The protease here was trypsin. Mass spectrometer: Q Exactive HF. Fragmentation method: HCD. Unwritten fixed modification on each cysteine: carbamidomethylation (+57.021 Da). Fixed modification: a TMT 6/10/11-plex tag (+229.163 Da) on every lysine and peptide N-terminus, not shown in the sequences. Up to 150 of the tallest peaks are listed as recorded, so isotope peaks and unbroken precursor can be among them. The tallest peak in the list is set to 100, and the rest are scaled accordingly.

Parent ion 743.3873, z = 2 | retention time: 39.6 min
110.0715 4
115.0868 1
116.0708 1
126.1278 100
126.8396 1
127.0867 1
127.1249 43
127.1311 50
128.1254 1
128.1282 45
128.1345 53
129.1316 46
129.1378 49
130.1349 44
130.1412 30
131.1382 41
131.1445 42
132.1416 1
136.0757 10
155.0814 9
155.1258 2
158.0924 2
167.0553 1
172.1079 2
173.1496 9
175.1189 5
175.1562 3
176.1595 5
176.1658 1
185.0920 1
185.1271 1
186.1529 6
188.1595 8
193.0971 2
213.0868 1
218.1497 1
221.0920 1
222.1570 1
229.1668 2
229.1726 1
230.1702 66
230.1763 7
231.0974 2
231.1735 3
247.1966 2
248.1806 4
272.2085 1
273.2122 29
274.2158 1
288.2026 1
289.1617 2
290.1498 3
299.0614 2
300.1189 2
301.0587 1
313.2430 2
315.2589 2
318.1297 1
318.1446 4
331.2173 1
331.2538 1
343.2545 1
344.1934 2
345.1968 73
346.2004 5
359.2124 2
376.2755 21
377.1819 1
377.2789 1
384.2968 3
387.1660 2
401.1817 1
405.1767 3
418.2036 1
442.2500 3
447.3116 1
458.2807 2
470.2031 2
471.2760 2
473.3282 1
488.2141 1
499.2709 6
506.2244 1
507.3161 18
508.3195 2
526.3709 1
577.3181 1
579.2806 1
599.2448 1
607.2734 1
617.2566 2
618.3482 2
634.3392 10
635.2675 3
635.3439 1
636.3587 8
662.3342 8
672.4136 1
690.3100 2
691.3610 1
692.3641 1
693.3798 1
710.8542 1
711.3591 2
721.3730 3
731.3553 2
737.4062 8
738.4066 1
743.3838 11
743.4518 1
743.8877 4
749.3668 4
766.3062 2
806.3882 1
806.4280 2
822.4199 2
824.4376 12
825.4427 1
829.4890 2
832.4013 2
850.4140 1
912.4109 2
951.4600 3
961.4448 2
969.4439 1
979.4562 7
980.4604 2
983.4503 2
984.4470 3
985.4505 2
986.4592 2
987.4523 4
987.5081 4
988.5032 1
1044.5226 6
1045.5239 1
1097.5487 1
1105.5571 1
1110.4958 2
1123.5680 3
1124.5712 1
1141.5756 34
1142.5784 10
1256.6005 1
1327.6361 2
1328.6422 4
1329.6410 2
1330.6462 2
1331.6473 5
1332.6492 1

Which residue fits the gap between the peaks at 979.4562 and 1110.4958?
The two peaks differ by 131.0396; this matches methionine (M), residue mass 131.0405.

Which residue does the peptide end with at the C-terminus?
Lysine, K.

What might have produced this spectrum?
DPGYSTEMK (secure, 99%)

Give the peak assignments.
376.28: y1, 507.32: y2, 636.36: y3, 737.41: y4, 824.44: y5, 987.51: y6, 1044.52: y7, 1141.58: y8, 345.20: b1, 442.25: b2, 499.27: b3, 662.33: b4, 749.37: b5, 850.41: b6, 979.46: b7, 1110.50: b8, 618.35: y3-H2O, 806.43: y5-H2O, 1123.57: y8-H2O, 731.36: b5-H2O, 832.40: b6-H2O, 961.44: b7-H2O, 471.28: a3, 634.34: a4, 721.37: a5, 822.42: a6, 951.46: a7, 743.38: precursor(2+), 127.09: PG-CO internal, 155.08: PG internal, 193.10: GY-CO internal, 213.09: TE-H2O internal, 221.09: GY internal, 231.10: TE internal, 300.12: STE-H2O internal, 318.13: STE internal, 318.14: PGY internal, 405.18: PGYS internal, 506.22: PGYST internal, 635.27: PGYSTE internal, 136.08: imm Y, 230.17: tag ion, 126.13: tag reporter, 127.12: tag reporter, 127.13: tag reporter, 128.13: tag reporter, 128.13: tag reporter, 128.13: tag reporter, 129.13: tag reporter, 129.14: tag reporter, 130.13: tag reporter, 130.14: tag reporter, 131.14: tag reporter, 131.14: tag reporter, 132.14: tag reporter+i, 231.17: tag ion+i, 346.20: b1+i, 377.28: y1+i, 508.32: y2+i, 635.34: a4+i, 738.41: y4+i, 743.89: precursor(2+)+i, 825.44: y5+i, 980.46: b7+i, 988.50: y6+i, 1045.52: y7+i, 1124.57: y8-H2O+i, 1142.58: y8+i

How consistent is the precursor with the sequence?
Computed m/z 743.3866, giving +0.9 ppm error.